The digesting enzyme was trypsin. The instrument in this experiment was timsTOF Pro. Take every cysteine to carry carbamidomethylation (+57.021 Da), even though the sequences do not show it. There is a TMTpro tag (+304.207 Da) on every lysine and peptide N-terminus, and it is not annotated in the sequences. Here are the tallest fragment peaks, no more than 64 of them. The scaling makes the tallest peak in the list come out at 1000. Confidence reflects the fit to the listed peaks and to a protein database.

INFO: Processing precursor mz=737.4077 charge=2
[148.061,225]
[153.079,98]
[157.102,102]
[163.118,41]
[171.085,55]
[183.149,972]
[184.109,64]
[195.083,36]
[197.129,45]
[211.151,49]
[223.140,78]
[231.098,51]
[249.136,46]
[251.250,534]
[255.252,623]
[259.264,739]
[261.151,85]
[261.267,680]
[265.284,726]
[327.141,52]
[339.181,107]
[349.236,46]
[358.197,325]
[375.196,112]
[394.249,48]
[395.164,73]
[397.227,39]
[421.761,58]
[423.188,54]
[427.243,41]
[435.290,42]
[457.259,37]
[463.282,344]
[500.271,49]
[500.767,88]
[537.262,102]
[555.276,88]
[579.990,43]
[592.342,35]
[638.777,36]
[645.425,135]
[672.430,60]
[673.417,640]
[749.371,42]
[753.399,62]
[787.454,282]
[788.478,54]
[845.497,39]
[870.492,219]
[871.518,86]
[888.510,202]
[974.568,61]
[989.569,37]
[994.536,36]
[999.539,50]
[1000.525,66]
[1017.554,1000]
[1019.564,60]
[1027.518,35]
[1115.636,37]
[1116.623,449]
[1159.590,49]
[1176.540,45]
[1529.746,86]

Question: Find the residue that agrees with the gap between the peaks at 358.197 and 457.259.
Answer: The gap comes to 99.062. The residue that fits is valine (V), residue mass 99.068.

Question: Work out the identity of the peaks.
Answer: 148.061 -> y1, 358.197 -> y3, 457.259 -> y4, 463.282 -> b2, 673.417 -> b4, 787.454 -> b5, 888.510 -> b6, 1017.554 -> b7, 1116.623 -> b8, 870.492 -> b6-H2O, 999.539 -> b7-H2O, 1000.525 -> b7-NH3, 435.290 -> a2, 645.425 -> a4, 555.276 -> int PLNTE

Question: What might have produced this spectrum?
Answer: GTPLNTEVPLE
Estimated confidence: near certain, 99%

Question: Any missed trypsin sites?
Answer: None present.